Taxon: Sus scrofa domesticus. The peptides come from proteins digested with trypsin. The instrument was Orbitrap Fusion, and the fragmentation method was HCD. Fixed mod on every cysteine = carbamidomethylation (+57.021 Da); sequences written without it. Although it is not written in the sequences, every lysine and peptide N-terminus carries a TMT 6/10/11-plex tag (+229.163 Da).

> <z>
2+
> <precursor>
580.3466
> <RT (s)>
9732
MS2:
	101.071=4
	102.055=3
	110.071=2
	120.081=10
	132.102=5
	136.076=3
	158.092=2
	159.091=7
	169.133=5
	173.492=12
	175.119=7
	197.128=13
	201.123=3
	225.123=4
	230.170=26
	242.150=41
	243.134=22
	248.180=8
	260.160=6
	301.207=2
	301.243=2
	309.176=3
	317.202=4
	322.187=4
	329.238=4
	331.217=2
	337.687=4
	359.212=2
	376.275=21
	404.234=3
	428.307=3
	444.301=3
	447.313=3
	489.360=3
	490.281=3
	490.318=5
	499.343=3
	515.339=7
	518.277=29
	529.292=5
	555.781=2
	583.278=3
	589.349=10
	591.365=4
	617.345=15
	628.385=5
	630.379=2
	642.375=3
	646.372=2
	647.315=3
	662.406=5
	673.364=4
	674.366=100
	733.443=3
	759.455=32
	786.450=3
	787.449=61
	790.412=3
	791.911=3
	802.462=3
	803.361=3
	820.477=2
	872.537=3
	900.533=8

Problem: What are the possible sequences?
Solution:
#1 SSNVGLIQL | 0.99

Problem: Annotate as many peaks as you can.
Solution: y1 (132.102), y2 (260.160), b1 (317.202), b2 (404.234), b3 (518.277), b4 (617.345), b5 (674.366), b6 (787.449), b7 (900.533), y2-18 (242.150), y2-17 (243.134), a3 (490.281), a4 (589.349), a5 (646.372), a6 (759.455), a7 (872.537), imm. Q (101.071), intact tag (230.170)

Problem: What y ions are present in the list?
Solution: y1 and y2.

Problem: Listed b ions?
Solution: b1, b2, b3, b4, b5, b6 and b7.